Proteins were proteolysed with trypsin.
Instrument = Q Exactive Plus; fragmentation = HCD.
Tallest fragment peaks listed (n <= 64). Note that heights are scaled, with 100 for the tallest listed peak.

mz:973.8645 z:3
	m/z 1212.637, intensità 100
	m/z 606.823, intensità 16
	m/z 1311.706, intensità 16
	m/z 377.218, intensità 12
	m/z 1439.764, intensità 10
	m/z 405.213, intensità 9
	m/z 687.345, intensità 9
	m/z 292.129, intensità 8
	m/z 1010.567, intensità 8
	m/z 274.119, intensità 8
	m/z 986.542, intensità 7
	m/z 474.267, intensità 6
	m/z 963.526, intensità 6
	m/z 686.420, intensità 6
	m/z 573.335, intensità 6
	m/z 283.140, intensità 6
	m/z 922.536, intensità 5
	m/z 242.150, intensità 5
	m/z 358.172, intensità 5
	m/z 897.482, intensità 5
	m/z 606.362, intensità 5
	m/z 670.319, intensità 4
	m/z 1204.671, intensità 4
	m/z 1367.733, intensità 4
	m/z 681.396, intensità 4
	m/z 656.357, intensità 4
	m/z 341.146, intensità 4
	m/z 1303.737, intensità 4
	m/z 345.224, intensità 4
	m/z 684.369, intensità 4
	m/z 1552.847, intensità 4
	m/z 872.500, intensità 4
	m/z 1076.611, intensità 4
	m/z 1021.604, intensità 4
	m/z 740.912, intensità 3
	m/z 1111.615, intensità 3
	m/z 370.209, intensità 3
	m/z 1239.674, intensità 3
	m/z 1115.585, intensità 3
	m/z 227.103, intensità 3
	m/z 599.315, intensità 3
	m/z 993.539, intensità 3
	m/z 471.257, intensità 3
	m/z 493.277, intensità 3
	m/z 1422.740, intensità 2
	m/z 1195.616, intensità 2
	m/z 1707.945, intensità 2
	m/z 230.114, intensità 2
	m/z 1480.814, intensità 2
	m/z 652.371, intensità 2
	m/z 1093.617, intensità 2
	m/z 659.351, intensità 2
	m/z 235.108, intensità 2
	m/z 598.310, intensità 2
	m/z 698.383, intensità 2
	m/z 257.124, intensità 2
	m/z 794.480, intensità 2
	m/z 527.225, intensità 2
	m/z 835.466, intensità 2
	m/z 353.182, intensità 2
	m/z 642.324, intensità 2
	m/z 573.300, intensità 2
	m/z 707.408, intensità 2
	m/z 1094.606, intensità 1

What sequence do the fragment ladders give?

The precursor at m/z 973.8645 with charge 3+ has a neutral mass of 2918.572 Da.

With water plus a proton (19.018) as the starting point, the y ladder from the C-terminus reads:
y? 345.224: +326.206 = residues left unassigned
y? 474.267: +129.043 = E
y? 573.335: +99.068 = V
y? 686.420: +113.085 = L/I
y? 872.500: +186.080 = W
y? 986.542: +114.042 = N
y? 1115.585: +129.043 = E
y? 1212.637: +97.052 = P
y? 1311.706: +99.069 = V
y? 1439.764: +128.058 = Q
y? 1552.847: +113.083 = L/I
Intact peptide (MH+) less the final y ion: 1366.73 = residues left unassigned

We read the b series from the N-terminus, starting from a proton (1.007):
b2 235.108: +234.101 = a gap consistent with A + Y, or F + S, or H + P
b3 292.129: +57.021 = G
b4 405.213: +113.084 = L/I
b6 573.300: +168.087 = a gap consistent with A + P
b7 687.345: +114.045 = N
b9 897.482: +210.137 = a gap consistent with L/I + P
b10 1010.567: +113.085 = L/I
b11 1111.615: +101.048 = T
b12 1239.674: +128.059 = Q
b13 1367.733: +128.059 = Q
b14 1480.814: +113.081 = L/I
b16 1707.945: +227.131 = a gap consistent with A + R, or L/I + N, or Q + V

That gives [gap 234.101]GL[gap 168.087]N[gap 210.137]LTQQLQVPENWLVE[gap 326.206]; these steps do not settle the rest. Each L may be isoleucine.

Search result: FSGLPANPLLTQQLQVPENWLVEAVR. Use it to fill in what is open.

FS weighs 234.100, for the gap of 234.101.
PA weighs 168.090, for the gap of 168.087.
PL weighs 210.137, for the gap of 210.137.
AVR weighs 326.207, for the gap of 326.206.
Peptide mass: 2918.565 Da (calculated).

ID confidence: 99%
Fragment assignments:
227.103 int PE
230.114 int TQ
235.108 b2
242.150 int QL
257.124 int QQ
274.119 b3-18
283.140 int PAN
292.129 b3
341.146 int PEN
345.224 y3
358.172 int TQQ
370.209 int QQL
377.218 a4
405.213 b4
471.257 int LTQQ
474.267 y4
493.277 int PANPL
527.225 int PENW
573.300 b6
573.335 y5
598.310 y10-17^2+
606.362 int PANPLL
606.823 y10^2+
656.357 y11^2+
659.351 a7
670.319 b7-17
681.396 int PLLTQQ
686.420 y6
687.345 b7
872.500 y7
897.482 b9
986.542 y8
993.539 b10-17
1010.567 b10
1111.615 b11
1115.585 y9
1195.616 y10-17
1212.637 y10
1239.674 b12
1311.706 y11
1367.733 b13
1422.740 y12-17
1439.764 y12
1480.814 b14
1552.847 y13
1707.945 b16